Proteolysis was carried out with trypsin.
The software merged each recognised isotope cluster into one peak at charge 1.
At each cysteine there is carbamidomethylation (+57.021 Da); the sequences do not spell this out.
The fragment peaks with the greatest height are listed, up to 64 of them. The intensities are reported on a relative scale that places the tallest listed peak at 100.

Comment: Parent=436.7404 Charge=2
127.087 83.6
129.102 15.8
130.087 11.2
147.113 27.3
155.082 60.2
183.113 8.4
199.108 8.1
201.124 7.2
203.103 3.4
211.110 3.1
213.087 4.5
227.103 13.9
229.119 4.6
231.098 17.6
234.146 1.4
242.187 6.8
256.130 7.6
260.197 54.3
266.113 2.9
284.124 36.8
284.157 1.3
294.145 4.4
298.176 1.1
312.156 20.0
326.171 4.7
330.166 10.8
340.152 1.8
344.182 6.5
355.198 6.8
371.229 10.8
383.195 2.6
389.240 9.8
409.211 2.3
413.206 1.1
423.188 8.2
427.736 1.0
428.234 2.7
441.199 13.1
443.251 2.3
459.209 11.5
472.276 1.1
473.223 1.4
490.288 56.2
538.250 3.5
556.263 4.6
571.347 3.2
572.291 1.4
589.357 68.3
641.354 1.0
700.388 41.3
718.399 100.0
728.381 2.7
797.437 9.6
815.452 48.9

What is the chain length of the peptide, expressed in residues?
8 residues.

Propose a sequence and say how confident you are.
{"GPEVTELK": "99%"}

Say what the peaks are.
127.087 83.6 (a2)
129.102 15.8 (y1-H2O)
130.087 11.2 (y1-NH3)
147.113 27.3 (y1)
155.082 60.2 (b2)
183.113 8.4 (VT-H2O internal)
199.108 8.1 (PE-CO internal)
201.124 7.2 (VT internal)
203.103 3.4 (TE-CO internal)
211.110 3.1 (EV-H2O internal)
213.087 4.5 (TE-H2O internal)
227.103 13.9 (PE internal)
229.119 4.6 (EV internal)
231.098 17.6 (TE internal)
234.146 1.4 (unassigned)
242.187 6.8 (y2-H2O)
256.130 7.6 (a3)
260.197 54.3 (y2)
266.113 2.9 (b3-H2O)
284.124 36.8 (b3)
284.157 1.3 (unassigned)
294.145 4.4 (unassigned)
298.176 1.1 (unassigned)
312.156 20.0 (EVT-H2O internal)
326.171 4.7 (PEV internal)
330.166 10.8 (EVT internal)
340.152 1.8 (unassigned)
344.182 6.5 (TEL internal)
355.198 6.8 (a4)
371.229 10.8 (y3-H2O)
383.195 2.6 (b4)
389.240 9.8 (y3)
409.211 2.3 (unassigned)
413.206 1.1 (unassigned)
423.188 8.2 (unassigned)
427.736 1.0 (p-H2O++)
428.234 2.7 (unassigned)
441.199 13.1 (unassigned)
443.251 2.3 (VTEL internal)
459.209 11.5 (EVTE internal)
472.276 1.1 (y4-H2O)
473.223 1.4 (unassigned)
490.288 56.2 (y4)
538.250 3.5 (unassigned)
556.263 4.6 (PEVTE internal)
571.347 3.2 (y5-H2O)
572.291 1.4 (unassigned)
589.357 68.3 (y5)
641.354 1.0 (unassigned)
700.388 41.3 (y6-H2O)
718.399 100.0 (y6)
728.381 2.7 (unassigned)
797.437 9.6 (y7-H2O)
815.452 48.9 (y7)

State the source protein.
peptidylprolyl isomerase (LOC118277063, A0A9R0DFR9, Spodoptera frugiperda), residues 19 to 26.

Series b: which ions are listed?
b2, b3 and b4.